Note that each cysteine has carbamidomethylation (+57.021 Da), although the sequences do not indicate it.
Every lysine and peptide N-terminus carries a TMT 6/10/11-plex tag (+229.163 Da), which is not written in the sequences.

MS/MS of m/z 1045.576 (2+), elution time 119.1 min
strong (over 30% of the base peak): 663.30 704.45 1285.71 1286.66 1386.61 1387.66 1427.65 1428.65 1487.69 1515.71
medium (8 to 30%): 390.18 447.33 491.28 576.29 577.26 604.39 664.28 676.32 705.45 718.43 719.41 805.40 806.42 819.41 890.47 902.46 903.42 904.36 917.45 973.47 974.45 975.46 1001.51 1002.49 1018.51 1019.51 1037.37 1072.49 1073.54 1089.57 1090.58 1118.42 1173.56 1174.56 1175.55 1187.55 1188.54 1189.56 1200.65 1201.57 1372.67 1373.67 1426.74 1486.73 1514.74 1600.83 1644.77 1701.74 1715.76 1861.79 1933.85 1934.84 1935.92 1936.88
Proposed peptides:
  NFINSPVAQADWAAK (0.99)
Theoretical neutral mass: 2089.1362 Da
Cleavages seen: 11 of 14
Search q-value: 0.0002
What each peak is: [(447.33, "y2+"), (491.28, "b2+"), (576.29, "a3+"), (604.39, "b3+"), (704.45, "y4+"), (705.45, "y4+ iso1"), (718.43, "b4+"), (719.41, "b4+ iso1"), (805.40, "b5+"), (806.42, "b5+ iso1"), (819.41, "y5+"), (890.47, "y6+"), (902.46, "b6+"), (1001.51, "b7+"), (1002.49, "b7+ iso1"), (1018.51, "y7+"), (1037.37, "precursor-NH3++"), (1072.49, "b8+"), (1089.57, "y8+"), (1188.54, "y9+"), (1189.56, "y9+ iso1"), (1200.65, "b9+"), (1285.71, "y10+"), (1372.67, "y11+"), (1386.61, "b11+"), (1486.73, "y12+")]

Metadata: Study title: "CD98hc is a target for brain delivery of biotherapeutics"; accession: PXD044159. The sample derives from Homo sapiens. Proteolysis was carried out with trypsin. Mass spectrometer Orbitrap Fusion, fragmentation CID. Fragment tolerance: 0.5 m/z.